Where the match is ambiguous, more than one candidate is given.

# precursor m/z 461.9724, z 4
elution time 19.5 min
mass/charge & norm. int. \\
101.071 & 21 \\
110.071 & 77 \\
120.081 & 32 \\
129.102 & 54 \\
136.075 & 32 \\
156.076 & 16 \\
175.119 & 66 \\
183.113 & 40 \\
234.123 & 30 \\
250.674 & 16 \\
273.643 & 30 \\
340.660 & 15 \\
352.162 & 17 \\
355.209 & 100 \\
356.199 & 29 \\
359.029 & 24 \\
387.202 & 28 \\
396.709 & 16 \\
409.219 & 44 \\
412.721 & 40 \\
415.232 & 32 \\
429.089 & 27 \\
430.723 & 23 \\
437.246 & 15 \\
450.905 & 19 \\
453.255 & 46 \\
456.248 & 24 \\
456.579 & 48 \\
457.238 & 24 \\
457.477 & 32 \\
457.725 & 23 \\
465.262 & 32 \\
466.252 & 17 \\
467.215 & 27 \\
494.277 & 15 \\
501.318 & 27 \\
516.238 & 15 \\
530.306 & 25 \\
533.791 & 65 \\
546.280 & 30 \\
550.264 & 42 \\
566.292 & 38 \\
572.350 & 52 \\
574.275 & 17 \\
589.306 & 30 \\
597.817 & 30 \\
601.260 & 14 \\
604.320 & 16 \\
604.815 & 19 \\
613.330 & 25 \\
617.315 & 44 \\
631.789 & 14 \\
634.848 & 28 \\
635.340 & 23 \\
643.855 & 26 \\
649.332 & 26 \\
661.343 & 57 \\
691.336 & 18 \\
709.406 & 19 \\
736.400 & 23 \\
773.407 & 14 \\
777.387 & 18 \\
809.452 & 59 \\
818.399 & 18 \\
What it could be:
1. QVAFHDTDASGVAHFSR (confident, 99%)
Chemical formula: C80H117N25O26
Calculated mass: 1843.8602 Da
Precursor error: +0.2 ppm
Matched intensity: 28%
Bond coverage: 10 of 16
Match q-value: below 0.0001
Protein match: Thioesterase superfamily protein (Amuc_0310, B2UMU6)
Taxon: Akkermansia muciniphila
Order not shown by the fragments: Q1-A3, T7-A9, G11-V12, F15-S16
Peak assignments:
175.119	y(1)
409.219	y(3)
546.280	y(4)
273.643	y(4) 2+
617.315	y(5)
773.407	y(7)
387.202	y(7) 2+
430.723	y(8) 2+
574.275	y(11) 2+
631.789	y(12) 2+
467.215	y(13) 3+
516.238	y(14) 3+
457.238	y(9)-H2O 2+
457.725	y(9)-NH3 2+
340.660	b(6)-H2O 2+
101.071	a(1)
110.071	Imm-H
120.081	Imm-F

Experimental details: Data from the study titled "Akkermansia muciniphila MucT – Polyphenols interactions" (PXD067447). This one is from Akkermansia muciniphila ATCC BAA-835. Sample conditions: strain: MucT (ATCC BAA-835); material: cells; medium: basal medium; treatment: vehicle control; time: 12 h. Protease for the digest: trypsin. The peptide ions were fragmented by HCD; the mass spectrometer was Orbitrap Exploris 480.